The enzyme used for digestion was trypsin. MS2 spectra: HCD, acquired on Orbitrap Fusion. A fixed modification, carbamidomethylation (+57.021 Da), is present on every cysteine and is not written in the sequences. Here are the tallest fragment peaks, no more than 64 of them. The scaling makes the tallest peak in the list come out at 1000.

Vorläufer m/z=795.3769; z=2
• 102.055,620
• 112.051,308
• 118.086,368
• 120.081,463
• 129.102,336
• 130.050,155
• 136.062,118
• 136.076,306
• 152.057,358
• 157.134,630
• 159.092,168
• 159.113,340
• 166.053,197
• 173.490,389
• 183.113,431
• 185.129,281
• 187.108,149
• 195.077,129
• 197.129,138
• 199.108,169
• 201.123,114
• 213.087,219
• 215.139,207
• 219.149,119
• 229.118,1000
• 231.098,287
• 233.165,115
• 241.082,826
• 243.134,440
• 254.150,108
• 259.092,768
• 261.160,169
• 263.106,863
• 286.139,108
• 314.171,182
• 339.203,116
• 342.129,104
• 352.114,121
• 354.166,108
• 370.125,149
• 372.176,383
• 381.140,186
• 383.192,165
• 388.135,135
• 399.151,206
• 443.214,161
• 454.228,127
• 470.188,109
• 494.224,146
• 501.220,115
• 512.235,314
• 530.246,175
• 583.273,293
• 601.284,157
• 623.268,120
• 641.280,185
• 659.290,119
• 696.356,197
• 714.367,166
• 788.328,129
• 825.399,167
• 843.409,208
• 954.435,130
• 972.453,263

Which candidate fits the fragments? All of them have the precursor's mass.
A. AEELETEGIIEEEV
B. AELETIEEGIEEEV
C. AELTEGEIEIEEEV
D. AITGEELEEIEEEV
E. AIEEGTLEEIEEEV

E. The counts of b and y ions that match are 3 for A, 4 for B, 5 for C, 6 for D and 8 for E.

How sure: 99%
Ions assigned:
229.118	y2-H2O
157.134	a2
102.055	immonium E
372.176	IEE internal
118.086	y1
583.273	b6-H2O
185.129	b2
972.453	b9
843.409	b8
696.356	b7-H2O
314.171	b3
825.399	b8-H2O
714.367	b7
443.214	b4
601.284	b6
370.125	EEE-H2O internal
388.135	EEE internal
954.435	b9-H2O
501.220	EEIE internal
354.166	IEE-H2O internal